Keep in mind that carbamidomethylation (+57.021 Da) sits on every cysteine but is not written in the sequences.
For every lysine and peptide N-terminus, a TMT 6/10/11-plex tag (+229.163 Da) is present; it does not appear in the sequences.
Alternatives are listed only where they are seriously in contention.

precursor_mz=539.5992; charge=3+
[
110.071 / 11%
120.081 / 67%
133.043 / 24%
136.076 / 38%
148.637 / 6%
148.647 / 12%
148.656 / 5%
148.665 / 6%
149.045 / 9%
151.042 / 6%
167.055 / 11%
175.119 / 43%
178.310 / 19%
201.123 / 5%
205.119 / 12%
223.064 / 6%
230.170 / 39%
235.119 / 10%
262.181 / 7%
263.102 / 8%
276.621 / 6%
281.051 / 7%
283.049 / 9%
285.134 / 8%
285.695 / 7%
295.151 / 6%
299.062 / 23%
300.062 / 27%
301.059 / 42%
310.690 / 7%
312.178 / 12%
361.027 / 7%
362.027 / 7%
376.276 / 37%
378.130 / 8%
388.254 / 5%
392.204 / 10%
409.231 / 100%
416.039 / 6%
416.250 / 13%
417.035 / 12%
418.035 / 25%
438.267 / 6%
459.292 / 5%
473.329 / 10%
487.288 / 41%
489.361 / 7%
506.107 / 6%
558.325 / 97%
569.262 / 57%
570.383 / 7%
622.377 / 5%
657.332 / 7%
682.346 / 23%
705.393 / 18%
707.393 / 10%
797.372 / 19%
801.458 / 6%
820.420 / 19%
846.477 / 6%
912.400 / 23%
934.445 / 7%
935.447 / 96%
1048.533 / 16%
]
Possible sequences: {"WAAFDDLCPHR": "secure, 99%"}
Calculated monoisotopic mass: 1615.7768 Da
Precursor mass error: -0.7 ppm
Bonds covered: 10 of 10
Precursor neutral mass: 1615.776 Da
Peak assignments: [(110.07, "immonium H"), (120.08, "immonium F"), (133.04, "immonium C(cam)"), (175.12, "y_1"), (205.12, "y_3^2+"), (230.17, "whole tag"), (235.12, "int(PH)"), (263.10, "int(FD)"), (276.62, "y_4-NH3^2+"), (285.13, "y_4^2+"), (295.15, "y_2-NH3"), (312.18, "y_2"), (378.13, "int(FDD)"), (388.25, "a_1"), (392.20, "y_3-NH3"), (409.23, "y_3"), (416.25, "b_1"), (459.29, "a_2"), (487.29, "b_2"), (558.33, "b_3"), (569.26, "y_4"), (682.35, "y_5"), (705.39, "b_4"), (797.37, "y_6"), (820.42, "b_5"), (912.40, "y_7"), (935.45, "b_6"), (1048.53, "b_7")]

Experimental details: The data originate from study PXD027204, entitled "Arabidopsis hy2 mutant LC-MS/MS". The biological source of the sample is Arabidopsis thaliana. Experimental condition: strain: Col-4; material: seedlings; genotype: wild type; medium: half-strength Murashige and Skoog, 1% sucrose, agar; fraction: 5. The protein sample was treated with trypsin for digestion. Fragment spectra were generated by HCD and measured on Orbitrap Fusion Lumos.